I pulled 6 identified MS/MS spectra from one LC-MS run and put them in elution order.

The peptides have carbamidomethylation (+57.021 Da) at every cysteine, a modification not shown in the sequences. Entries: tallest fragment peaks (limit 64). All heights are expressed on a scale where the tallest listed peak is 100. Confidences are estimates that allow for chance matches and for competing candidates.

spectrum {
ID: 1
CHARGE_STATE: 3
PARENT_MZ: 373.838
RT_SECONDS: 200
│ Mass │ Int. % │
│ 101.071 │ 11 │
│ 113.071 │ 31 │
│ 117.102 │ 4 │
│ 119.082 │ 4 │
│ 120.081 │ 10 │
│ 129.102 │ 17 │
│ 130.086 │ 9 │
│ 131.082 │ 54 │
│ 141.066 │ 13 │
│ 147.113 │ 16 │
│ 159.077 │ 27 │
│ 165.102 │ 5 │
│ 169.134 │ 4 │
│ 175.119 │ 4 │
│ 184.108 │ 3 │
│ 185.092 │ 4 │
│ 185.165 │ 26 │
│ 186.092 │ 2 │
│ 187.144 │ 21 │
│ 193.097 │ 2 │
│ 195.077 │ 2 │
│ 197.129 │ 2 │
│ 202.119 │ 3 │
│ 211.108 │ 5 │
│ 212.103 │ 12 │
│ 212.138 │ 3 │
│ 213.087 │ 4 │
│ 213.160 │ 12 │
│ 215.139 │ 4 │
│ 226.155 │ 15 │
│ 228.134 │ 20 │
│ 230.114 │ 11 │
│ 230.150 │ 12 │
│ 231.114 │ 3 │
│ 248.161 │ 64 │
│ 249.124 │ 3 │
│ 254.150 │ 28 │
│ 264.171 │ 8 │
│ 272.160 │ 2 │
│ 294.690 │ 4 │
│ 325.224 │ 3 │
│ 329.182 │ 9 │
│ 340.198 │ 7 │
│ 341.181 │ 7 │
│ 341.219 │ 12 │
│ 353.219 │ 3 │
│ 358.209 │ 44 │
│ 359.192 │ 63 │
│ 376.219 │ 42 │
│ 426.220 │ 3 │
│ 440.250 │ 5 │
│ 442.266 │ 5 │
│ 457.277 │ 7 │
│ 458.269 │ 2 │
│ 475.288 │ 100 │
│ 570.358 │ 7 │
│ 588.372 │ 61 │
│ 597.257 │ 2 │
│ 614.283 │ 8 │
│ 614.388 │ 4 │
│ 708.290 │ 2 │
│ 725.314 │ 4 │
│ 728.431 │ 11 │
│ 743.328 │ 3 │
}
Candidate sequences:
* TQFEGMNHR, highly likely
Precursor neutral mass: 1118.492 Da
Identified fragments: 212.103 is b2-H2O, 230.114 is b2, 101.071 is Imm-Q, 120.081 is Imm-F, 614.283 is y5, 175.119 is y1, 725.314 is y6-H2O, 213.087 is b2-NH3, 426.220 is y3, 743.328 is y6, 202.119 is a2, 597.257 is y5-NH3

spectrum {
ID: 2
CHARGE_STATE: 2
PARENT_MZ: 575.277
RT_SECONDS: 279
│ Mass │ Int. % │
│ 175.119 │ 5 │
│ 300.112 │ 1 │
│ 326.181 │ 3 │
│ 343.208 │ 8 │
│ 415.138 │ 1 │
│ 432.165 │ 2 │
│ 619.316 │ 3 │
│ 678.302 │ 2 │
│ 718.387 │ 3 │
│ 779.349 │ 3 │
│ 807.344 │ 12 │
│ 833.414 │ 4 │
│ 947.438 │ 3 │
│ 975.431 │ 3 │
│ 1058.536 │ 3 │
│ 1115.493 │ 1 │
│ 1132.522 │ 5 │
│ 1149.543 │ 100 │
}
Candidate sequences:
* CRDVFEPAR, almost certain
Precursor neutral mass: 1148.539 Da
Identified fragments: 1149.543 is prec, 807.344 is b6, 343.208 is y3, 175.119 is y1, 833.414 is y7, 326.181 is y3-NH3, 718.387 is y6, 947.438 is a8, 779.349 is a6, 619.316 is y5, 975.431 is b8, 432.165 is b3, 678.302 is b5, 415.138 is b3-NH3, 300.112 is b2-NH3

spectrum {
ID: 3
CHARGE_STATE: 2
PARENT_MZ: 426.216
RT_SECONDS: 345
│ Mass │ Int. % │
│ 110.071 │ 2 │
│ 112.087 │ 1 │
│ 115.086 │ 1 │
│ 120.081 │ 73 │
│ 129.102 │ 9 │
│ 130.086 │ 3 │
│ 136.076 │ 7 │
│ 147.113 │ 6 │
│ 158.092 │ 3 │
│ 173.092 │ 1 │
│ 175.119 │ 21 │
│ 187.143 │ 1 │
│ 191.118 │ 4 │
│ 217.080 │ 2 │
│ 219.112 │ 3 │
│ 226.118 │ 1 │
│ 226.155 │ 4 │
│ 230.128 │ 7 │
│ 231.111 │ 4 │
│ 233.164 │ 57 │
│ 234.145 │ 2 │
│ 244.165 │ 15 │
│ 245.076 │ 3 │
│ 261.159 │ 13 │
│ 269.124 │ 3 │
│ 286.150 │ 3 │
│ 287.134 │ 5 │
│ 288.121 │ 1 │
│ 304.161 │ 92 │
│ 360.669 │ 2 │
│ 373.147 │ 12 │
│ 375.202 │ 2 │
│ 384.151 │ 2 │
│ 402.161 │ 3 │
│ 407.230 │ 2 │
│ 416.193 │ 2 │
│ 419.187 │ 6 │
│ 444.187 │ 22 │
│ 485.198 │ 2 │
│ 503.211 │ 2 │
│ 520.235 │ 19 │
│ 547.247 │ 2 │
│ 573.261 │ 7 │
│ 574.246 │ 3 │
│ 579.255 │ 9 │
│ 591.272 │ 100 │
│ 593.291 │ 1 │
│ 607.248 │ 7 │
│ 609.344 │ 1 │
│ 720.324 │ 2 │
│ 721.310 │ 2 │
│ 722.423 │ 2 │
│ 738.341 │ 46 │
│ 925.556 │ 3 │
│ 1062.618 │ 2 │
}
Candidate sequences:
* LFATDER, almost certain
Precursor neutral mass: 850.417 Da
Identified fragments: 591.272 is y5, 304.161 is y2, 120.081 is Imm-F, 233.164 is a2, 738.341 is y6, 175.119 is y1, 520.235 is y4, 261.159 is b2, 573.261 is y5-H2O, 419.187 is y3, 287.134 is y2-NH3, 191.118 is int. FA-CO, 574.246 is y5-NH3, 219.112 is int. FA, 402.161 is y3-NH3, 158.092 is y1-NH3, 286.150 is y2-H2O, 245.076 is int. DE, 503.211 is y4-NH3, 217.080 is int. TD, 720.324 is y6-H2O, 721.310 is y6-NH3, 360.669 is y6-H2O^2+, 112.087 is Imm-R-NH3, 173.092 is int. AT, 288.121 is int. ATD

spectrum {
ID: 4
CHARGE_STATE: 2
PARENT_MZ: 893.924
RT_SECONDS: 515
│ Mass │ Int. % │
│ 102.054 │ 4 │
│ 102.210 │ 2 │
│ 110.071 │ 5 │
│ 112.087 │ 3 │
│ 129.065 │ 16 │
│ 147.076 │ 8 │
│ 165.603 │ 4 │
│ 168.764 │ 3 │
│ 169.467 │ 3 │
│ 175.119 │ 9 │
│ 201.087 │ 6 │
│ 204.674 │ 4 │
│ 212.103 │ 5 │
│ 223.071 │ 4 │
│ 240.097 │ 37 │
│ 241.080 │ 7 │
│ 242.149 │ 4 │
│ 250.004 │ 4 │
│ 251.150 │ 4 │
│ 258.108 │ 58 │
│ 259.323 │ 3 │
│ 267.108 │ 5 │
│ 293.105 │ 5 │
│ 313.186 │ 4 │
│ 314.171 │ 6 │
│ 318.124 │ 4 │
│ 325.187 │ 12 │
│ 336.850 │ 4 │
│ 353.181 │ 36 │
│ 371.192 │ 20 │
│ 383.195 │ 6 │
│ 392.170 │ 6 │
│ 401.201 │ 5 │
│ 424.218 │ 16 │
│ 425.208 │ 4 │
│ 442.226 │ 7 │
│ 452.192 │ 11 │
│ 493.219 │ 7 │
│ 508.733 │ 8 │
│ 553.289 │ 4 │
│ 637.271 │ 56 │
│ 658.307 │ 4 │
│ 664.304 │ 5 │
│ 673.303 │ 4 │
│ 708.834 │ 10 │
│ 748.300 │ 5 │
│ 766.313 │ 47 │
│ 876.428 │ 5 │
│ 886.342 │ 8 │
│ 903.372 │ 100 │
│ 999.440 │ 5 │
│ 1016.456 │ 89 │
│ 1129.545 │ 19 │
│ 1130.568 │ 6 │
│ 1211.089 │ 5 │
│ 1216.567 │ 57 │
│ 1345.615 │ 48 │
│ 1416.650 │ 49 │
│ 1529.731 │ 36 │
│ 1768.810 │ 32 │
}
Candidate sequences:
* EQLAESILHEGSTGCR, almost certain
Precursor neutral mass: 1785.833 Da
Identified fragments: 903.372 is y8, 1016.456 is y9, 258.108 is b2, 1216.567 is y11, 637.271 is y6, 1416.650 is y13, 1345.615 is y12, 766.313 is y7, 240.097 is b2-H2O, 353.181 is b3-H2O, 1529.731 is y14, 371.192 is b3, 1129.545 is y10, 424.218 is b4-H2O, 452.192 is y8^2+, 708.834 is y13^2+, 175.119 is y1, 508.733 is y9^2+, 886.342 is y8-NH3, 493.219 is y4, 442.226 is b4, 241.080 is b2-NH3, 314.171 is int. LAE, 392.170 is y3, 201.087 is int. AE, 999.440 is y9-NH3, 401.201 is int. LAES, 110.071 is Imm-H, 748.300 is y7-H2O, 267.108 is int. HE, 664.304 is y12-H2O^2+, 673.303 is y12^2+, 102.054 is a1, 313.186 is int. QLA, 658.307 is b6, 425.208 is b4-NH3, 242.149 is int. QL, 318.124 is y2-NH3, 251.150 is int. LH, 112.087 is Imm-R-NH3

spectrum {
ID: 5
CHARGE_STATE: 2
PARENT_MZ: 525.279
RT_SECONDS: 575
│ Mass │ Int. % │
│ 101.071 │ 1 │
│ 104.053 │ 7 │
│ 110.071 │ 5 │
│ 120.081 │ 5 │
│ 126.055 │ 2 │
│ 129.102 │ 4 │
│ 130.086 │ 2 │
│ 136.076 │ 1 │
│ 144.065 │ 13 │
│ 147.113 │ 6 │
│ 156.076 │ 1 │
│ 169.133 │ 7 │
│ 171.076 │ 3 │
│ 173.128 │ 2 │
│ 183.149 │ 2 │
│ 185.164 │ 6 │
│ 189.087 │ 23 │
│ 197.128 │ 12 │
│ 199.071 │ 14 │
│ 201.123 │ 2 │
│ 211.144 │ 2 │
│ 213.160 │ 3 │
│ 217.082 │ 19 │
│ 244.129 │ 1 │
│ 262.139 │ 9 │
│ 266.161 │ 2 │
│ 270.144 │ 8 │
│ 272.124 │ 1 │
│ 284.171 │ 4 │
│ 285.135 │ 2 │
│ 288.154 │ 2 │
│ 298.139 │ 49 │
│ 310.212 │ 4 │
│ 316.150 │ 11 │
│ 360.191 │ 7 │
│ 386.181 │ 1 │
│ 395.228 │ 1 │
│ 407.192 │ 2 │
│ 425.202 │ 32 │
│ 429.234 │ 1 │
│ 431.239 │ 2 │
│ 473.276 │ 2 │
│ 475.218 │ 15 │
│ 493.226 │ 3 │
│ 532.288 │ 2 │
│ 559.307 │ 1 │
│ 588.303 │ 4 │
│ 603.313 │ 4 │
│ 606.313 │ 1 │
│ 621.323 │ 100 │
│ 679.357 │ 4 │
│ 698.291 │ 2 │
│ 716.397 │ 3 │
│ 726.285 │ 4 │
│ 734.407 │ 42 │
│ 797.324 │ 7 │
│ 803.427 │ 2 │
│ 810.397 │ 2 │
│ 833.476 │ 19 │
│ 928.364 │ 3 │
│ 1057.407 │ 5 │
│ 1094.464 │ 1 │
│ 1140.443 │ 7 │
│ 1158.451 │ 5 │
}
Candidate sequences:
* DTVLPVYDK, almost certain
Precursor neutral mass: 1048.543 Da
Identified fragments: 621.323 is y5, 298.139 is b3-H2O, 734.407 is y6, 425.202 is y3, 189.087 is a2, 217.082 is b2, 833.476 is y7, 475.218 is int. PVYD, 199.071 is b2-H2O, 197.128 is int. PV, 316.150 is b3, 262.139 is y2, 360.191 is int. PVY, 169.133 is int. PV-CO, 185.164 is int. VL-CO, 147.113 is y1, 129.102 is y1-H2O, 603.313 is y5-H2O, 310.212 is int. VLP, 716.397 is y6-H2O, 213.160 is int. VL, 130.086 is y1-NH3, 173.128 is int. TV-CO, 407.192 is y3-H2O, 473.276 is int. LPVY, 211.144 is int. LP, 288.154 is a3, 201.123 is int. TV, 183.149 is int. LP-CO, 136.076 is Imm-Y, 429.234 is b4, 244.129 is y2-H2O

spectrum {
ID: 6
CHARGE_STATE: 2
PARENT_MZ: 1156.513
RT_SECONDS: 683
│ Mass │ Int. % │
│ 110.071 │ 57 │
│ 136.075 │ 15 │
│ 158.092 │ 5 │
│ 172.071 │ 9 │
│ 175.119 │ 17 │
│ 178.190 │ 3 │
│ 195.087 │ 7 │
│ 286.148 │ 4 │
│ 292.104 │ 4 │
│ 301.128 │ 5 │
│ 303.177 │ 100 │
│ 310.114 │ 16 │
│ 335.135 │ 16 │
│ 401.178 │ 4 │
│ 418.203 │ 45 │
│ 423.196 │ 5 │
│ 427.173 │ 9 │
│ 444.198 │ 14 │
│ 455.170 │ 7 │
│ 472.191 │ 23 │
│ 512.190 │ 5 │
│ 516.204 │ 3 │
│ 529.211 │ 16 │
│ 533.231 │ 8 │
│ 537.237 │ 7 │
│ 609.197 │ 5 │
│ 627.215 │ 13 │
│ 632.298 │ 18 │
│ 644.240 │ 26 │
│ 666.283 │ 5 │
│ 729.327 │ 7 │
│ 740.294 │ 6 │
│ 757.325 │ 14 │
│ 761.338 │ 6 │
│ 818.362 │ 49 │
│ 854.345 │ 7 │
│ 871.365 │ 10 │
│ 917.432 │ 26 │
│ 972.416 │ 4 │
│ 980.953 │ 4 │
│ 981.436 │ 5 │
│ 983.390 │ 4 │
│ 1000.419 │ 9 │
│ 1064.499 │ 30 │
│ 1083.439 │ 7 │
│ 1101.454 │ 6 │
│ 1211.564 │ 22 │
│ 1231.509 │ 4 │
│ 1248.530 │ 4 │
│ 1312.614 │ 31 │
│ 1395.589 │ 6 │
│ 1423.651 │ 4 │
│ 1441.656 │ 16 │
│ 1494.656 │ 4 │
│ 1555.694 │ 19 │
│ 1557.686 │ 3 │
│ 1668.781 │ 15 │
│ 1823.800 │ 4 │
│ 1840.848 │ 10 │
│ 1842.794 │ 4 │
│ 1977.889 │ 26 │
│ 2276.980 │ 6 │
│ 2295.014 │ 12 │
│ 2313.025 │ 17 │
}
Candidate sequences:
* NGYHGDLNETFFVGEVDDGAR, almost certain
Precursor neutral mass: 2311.011 Da
Identified fragments: 303.177 is y3, 110.071 is Imm-H, 818.362 is y8, 418.203 is y4, 1312.614 is y12, 1064.499 is y10, 1977.889 is y18, 644.240 is b6, 917.432 is y9, 472.191 is b4, 1211.564 is y11, 1555.694 is y14, 632.298 is y6, 175.119 is y1, 310.114 is int. HGD, 529.211 is b5, 1441.656 is y13, 335.135 is b3, 136.075 is Imm-Y, 1668.781 is y15, 444.198 is a4, 757.325 is b7, 627.215 is b6-NH3, 871.365 is b8, 1840.848 is y17, 172.071 is b2, 1000.419 is b9, 533.231 is y5, 195.087 is int. HG, 455.170 is b4-NH3, 1083.439 is b10-H2O, 729.327 is a7, 854.345 is b8-NH3, 761.338 is y7, 740.294 is b7-NH3, 1101.454 is b10, 1395.589 is b12, 158.092 is y1-NH3, 512.190 is b5-NH3, 301.128 is int. YH, 423.196 is int. HGDL, 286.148 is y3-NH3, 1423.651 is y13-H2O, 1231.509 is b11-NH3, 1823.800 is y17-NH3, 983.390 is b9-NH3, 1248.530 is b11, 1494.656 is b13, 401.178 is y4-NH3, 972.416 is a9, 516.204 is y5-NH3

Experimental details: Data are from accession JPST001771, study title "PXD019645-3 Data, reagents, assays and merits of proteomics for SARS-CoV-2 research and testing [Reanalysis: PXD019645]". Sample conditions: material: cells. enzyme=trypsin. The experiment used Orbitrap Fusion Lumos as its mass spectrometer.